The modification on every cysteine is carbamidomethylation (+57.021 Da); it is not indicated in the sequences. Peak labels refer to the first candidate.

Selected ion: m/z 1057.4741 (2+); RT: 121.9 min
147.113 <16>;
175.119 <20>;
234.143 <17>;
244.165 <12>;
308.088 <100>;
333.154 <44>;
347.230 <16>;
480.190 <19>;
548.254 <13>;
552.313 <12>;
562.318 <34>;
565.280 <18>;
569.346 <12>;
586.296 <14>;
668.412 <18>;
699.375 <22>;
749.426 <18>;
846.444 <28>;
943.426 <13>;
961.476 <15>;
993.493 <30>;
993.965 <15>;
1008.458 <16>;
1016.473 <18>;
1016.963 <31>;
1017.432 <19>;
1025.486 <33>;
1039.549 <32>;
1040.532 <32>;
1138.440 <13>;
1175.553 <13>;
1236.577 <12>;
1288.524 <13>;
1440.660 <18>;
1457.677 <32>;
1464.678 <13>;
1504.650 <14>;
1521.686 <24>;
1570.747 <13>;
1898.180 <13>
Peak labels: [(147.113, "y1"), (234.143, "y2"), (347.230, "y3"), (562.318, "y5"), (699.375, "y6"), (846.444, "y7"), (961.476, "y8"), (1236.577, "y10"), (1464.678, "y12"), (1521.686, "y13"), (333.154, "b3"), (480.190, "b4"), (1457.677, "y13-CH4SO"), (1504.650, "y13-NH3"), (586.296, "b6-CH4SO")]
Peptide: FGQM(+15.99)LGNNM(+15.99)QDFHSQISK (confidence 99%)
PTMs: oxidation on M4 and oxidation on M9 | Chemical formula: C89H136N26O30S2 | Precursor error: -1.0 ppm | Intensity explained: 37% | Bond coverage: 12 of 17 | Protein: Cytoplasmic dynein 1 heavy chain 1 (dync1h1, Q2LEK1) | Protein positions: 1130-1147 | Stretches of unproven order: F1-Q3, M9-Q10, S14-Q15

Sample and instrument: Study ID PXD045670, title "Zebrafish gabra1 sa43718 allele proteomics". Organism(s): Danio rerio. Sample conditions: material: whole brain homogenate. The sample was digested using trypsin. The measurements were made on Q Exactive.